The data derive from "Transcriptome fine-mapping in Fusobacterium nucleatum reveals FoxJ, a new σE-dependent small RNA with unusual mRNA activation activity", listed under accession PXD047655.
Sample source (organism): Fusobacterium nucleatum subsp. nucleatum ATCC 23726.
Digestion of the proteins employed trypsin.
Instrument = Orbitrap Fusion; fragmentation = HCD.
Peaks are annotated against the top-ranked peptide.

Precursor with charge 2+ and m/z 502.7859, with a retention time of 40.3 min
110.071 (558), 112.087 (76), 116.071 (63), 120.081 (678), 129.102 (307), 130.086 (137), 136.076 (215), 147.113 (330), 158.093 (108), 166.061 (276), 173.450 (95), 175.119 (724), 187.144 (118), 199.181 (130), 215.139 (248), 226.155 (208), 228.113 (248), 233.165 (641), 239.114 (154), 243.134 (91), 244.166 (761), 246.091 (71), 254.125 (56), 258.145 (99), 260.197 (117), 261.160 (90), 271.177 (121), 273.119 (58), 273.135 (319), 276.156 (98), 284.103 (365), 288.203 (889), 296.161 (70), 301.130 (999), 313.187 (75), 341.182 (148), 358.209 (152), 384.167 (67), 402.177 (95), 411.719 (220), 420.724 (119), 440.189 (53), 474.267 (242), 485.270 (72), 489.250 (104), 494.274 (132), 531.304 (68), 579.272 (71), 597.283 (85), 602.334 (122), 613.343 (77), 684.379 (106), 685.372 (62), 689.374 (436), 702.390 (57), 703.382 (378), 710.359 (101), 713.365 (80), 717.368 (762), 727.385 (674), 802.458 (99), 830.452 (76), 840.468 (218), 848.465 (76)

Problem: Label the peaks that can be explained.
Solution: 175.119 y1, 288.203 y2, 474.267 y4, 261.160 b2, 531.304 b4, 717.368 b6, 830.452 b7, 158.093 y1-NH3, 271.177 y2-NH3, 613.343 y5-NH3, 727.385 y6-NH3, 840.468 y7-NH3, 233.165 a2, 689.374 a6, 802.458 a7, 494.274 prec-NH3^2+, 112.087 imm. R-NH3, 120.081 imm. F

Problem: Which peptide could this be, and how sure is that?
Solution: FINRGEIR
Match confidence: 99%
Alternative assignments: n/a

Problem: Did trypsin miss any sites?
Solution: missed=1; after R4.

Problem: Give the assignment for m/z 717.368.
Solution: Peak at m/z 717.368, assigned b6: the first 6 residues (FINRGE), charge 1+.